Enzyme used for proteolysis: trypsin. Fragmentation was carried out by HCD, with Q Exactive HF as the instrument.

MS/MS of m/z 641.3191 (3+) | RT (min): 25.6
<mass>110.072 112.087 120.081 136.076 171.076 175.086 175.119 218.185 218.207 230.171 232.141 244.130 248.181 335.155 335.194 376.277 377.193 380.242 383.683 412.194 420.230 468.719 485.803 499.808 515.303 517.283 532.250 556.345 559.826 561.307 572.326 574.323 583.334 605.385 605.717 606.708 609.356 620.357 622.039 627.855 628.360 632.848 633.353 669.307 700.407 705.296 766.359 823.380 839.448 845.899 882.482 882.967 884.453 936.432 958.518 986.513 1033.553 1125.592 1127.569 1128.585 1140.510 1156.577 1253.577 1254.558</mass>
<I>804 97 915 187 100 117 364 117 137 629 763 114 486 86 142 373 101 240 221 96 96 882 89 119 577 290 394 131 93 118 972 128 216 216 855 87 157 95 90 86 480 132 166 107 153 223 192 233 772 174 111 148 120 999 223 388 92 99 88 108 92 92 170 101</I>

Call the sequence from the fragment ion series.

The precursor appears at m/z 641.3191 with charge 3+; its neutral mass is 1920.935 Da.

The y ladder begins at 19.018 (water plus a proton) and is read from the C-terminus:
y1 175.119: +156.101 = R
y2 232.141: +57.022 = G
y 532.250: +300.109 = possibly H + Y, or N + W (order not shown)
y 669.307: +137.057 = H
y 766.359: +97.052 = P
y 823.380: +57.021 = G
y 936.432: +113.052 = P(+15.99)
y 1140.510: +204.078 = possibly F + G (order not shown)
y 1253.577: +113.067 = P(+15.99)
From: last y ion; to: whole peptide (MH+); difference: 668.37 = residues not identified by this step

Starting from a proton (1.007), the b series reads from the N-terminus:
b 515.303: +514.296 = possibly E + R, or V + W, after taking off the terminal +229.16 (order not shown)
b 572.326: +57.023 = G
b 839.448: +267.122 = residues not identified by this step
b 986.513: +147.065 = F
b 1156.577: +170.064 = residues not identified by this step

From b 572.326, y 1253.577 and the neutral mass: 97.05 = P
From b 839.448, y 1140.510 and the neutral mass: 57.01 = G

These singly charged ions give only part of the sequence: [514.296 Da]GPP[+15.9949]GFP[+15.9949]GPH[300.109 Da]GR.

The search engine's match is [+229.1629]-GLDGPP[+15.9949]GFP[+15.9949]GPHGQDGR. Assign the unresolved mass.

- [+229.1629]-GLD: calculated 514.295, observed 514.296
- GQD: calculated 300.107, observed 300.109
Its calculated mass is 1920.928 Da, and the precursor gives 1920.935.

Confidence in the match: 0.90
What each peak is: 110.072 = Imm-H; 112.087 = Imm-R-NH3; 120.081 = Imm-F; 171.076 = int(P[+15.9949]G); 175.119 = y1+; 230.171 = tag ion; 232.141 = y2+; 335.155 = y6++; 383.683 = y7++; 412.194 = y8++; 468.719 = y9++; 515.303 = b3+; 532.250 = y5+; 572.326 = b4+; 669.307 = y6+; 766.359 = y7+; 823.380 = y8+; 839.448 = b7+; 845.899 = b15++; 936.432 = y9+; 958.518 = a8+; 986.513 = b8+; 1128.585 = a10+; 1140.510 = y11+; 1156.577 = b10+; 1253.577 = y12+